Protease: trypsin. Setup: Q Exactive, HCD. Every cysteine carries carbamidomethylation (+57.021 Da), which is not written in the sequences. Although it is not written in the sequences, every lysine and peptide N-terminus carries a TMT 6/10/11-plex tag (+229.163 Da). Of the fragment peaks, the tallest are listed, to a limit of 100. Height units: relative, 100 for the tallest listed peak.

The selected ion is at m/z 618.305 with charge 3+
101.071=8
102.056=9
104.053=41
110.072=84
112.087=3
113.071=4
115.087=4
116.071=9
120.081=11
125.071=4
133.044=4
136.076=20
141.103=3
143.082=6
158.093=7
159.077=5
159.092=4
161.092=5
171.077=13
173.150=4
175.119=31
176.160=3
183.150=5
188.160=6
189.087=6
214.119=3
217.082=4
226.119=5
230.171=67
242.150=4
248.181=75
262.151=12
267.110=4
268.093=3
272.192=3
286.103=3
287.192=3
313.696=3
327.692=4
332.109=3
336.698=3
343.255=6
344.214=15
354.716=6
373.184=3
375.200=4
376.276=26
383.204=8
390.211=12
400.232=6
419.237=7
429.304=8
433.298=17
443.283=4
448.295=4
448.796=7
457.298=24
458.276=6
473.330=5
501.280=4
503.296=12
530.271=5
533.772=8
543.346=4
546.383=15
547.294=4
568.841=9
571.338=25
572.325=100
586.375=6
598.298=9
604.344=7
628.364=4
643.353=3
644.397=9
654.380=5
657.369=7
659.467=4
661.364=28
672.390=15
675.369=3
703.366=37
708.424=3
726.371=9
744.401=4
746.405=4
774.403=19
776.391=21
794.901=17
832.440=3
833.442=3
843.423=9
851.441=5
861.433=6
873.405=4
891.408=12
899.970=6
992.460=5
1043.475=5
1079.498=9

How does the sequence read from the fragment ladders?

With a charge of 3+, the precursor at m/z 618.305 amounts to 1851.893 Da as a neutral molecule.

y ladder from the C-terminus, baseline water + proton = 19.018:
y1 175.119: +156.101 = R
y2 262.151: +87.032 = S
y3 390.211: +128.060 = Q
y4 503.296: +113.085 = L/I
y5 604.344: +101.048 = T
y6 661.364: +57.020 = G
y7 776.391: +115.027 = D
y9 992.460: +216.069 = a gap that could be D + T, or E + S
y10 1079.498: +87.038 = S
Delta (MH+ - last y): 773.40 = a gap (residues unknown)

For the b series, read from the N-terminus and start from a proton (1.007):
b1 343.255: +342.248 = L/I with the terminal +229.16
b2 457.298: +114.043 = N
b3 572.325: +115.027 = D
b4 703.366: +131.041 = M
b5 774.403: +71.037 = A
b6 861.433: +87.030 = S

The steps fix LNDMAS<216.069>DGTLQSR, where a mass stands for residues that they leave open. Mass does not tell L from I, so L stands for either.

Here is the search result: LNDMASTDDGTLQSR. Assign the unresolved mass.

Gap 216.069 -> TD (216.075)
The whole peptide comes to 1851.884 Da, against 1851.893 measured.

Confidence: confident
Annotated peaks:
| m/z | ion |
|---|---|
| 101.071 | immonium Q |
| 104.053 | immonium M |
| 112.087 | immonium R-NH3 |
| 158.093 | y1-NH3 |
| 175.119 | y1 |
| 230.171 | cleaved tag |
| 262.151 | y2 |
| 332.109 | internal TDD |
| 343.255 | b1 |
| 373.184 | y3-NH3 |
| 390.211 | y3 |
| 429.304 | a2 |
| 457.298 | b2 |
| 503.296 | y4 |
| 572.325 | b3 |
| 604.344 | y5 |
| 643.353 | y6-H2O |
| 661.364 | y6 |
| 675.369 | a4 |
| 703.366 | b4 |
| 746.405 | a5 |
| 774.403 | b5 |
| 776.391 | y7 |
| 833.442 | a6 |
| 843.423 | b6-H2O |
| 861.433 | b6 |
| 873.405 | y8-H2O |
| 992.460 | y9 |
| 1079.498 | y10 |